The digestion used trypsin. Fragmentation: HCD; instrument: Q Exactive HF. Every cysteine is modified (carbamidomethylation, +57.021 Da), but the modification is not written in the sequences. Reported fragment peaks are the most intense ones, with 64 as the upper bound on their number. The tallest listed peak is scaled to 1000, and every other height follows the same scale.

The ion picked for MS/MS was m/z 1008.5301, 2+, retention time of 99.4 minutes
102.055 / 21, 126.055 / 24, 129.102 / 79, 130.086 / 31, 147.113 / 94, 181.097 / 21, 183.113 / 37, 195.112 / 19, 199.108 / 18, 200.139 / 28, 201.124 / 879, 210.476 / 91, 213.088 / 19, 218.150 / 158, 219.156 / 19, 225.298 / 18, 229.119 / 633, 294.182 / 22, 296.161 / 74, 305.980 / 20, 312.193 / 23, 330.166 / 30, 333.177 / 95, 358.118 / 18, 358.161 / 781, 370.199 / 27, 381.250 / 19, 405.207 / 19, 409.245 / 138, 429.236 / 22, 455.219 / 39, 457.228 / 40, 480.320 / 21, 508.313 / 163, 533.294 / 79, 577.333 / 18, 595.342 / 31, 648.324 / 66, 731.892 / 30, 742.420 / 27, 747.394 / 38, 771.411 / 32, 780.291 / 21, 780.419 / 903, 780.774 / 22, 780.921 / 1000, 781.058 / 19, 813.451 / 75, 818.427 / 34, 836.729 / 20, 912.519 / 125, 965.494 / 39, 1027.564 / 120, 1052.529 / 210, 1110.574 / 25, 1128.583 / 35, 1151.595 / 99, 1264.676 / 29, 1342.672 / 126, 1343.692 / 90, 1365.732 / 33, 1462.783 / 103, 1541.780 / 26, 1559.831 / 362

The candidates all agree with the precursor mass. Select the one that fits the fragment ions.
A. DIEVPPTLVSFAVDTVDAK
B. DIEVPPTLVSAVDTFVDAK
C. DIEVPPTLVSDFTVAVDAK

DIEVPPTLVSFAVDTVDAK (A).

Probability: 99%
Marked peaks: y15^2 M+1 780.921 | y15^2 780.419 | a2 201.124 | b3 358.161 | b2 229.119 | y15 1559.831 | y10 1052.529 | int(PPTLV) 508.313 | y2 218.150 | int(PPTL) 409.245 | y14 1462.783 | y11 1151.595 | y3 333.177 | y1 147.113 | y1-H2O 129.102 | y5 533.294 | int(PPT) 296.161 | y6 648.324 | b4 457.228 | y9 965.494 | y7 747.394 | y8 818.427 | y13 1365.732 | y15-H2O^2 771.411 | y1-NH3 130.086 | int(PPTLVS) 595.342 | a3 330.166 | y14^2 731.892 | y12 1264.676 | y2-H2O 200.139 | int(PTL) 312.193 | int(VPP) 294.182 | a4 429.236 | int(PT-H2O) 181.097 | imm. E 102.055 | int(PP) 195.112 | int(PT) 199.108